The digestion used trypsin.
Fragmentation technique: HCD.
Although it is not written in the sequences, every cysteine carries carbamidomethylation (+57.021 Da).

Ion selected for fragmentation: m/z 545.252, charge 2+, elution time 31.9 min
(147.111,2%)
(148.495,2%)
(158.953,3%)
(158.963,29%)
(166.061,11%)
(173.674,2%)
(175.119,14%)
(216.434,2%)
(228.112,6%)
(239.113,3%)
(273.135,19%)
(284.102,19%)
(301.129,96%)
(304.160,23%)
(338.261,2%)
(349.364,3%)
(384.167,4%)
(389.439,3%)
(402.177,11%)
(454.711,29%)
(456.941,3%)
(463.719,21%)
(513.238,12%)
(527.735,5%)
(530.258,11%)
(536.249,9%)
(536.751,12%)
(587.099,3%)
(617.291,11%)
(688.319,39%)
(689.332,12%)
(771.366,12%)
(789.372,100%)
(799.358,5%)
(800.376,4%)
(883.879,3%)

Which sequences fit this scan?
#1 YHTASPEER, firm

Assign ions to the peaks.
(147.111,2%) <none>
(148.495,2%) <none>
(158.953,3%) <none>
(158.963,29%) <none>
(166.061,11%) <none>
(173.674,2%) <none>
(175.119,14%) <y1>
(216.434,2%) <none>
(228.112,6%) <none>
(239.113,3%) <int(HT)>
(273.135,19%) <a2>
(284.102,19%) <none>
(301.129,96%) <b2>
(304.160,23%) <y2>
(338.261,2%) <none>
(349.364,3%) <none>
(384.167,4%) <b3-H2O>
(389.439,3%) <none>
(402.177,11%) <b3>
(454.711,29%) <y8-H2O(2+)>
(456.941,3%) <none>
(463.719,21%) <y8(2+)>
(513.238,12%) <none>
(527.735,5%) <none>
(530.258,11%) <y4>
(536.249,9%) <p-H2O(2+)>
(536.751,12%) <p-H2O(2+) iso1>
(587.099,3%) <none>
(617.291,11%) <y5>
(688.319,39%) <y6>
(689.332,12%) <none>
(771.366,12%) <y7-H2O>
(789.372,100%) <y7>
(799.358,5%) <none>
(800.376,4%) <none>
(883.879,3%) <none>

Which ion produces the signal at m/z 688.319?
You are looking at y6 at m/z 688.319, which corresponds to the last 6 residues (ASPEER), charge 1+.

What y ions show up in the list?
y1, y2, y4, y5, y6, y7 and y8.

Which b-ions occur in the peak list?
b2 and b3.

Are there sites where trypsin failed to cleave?
No.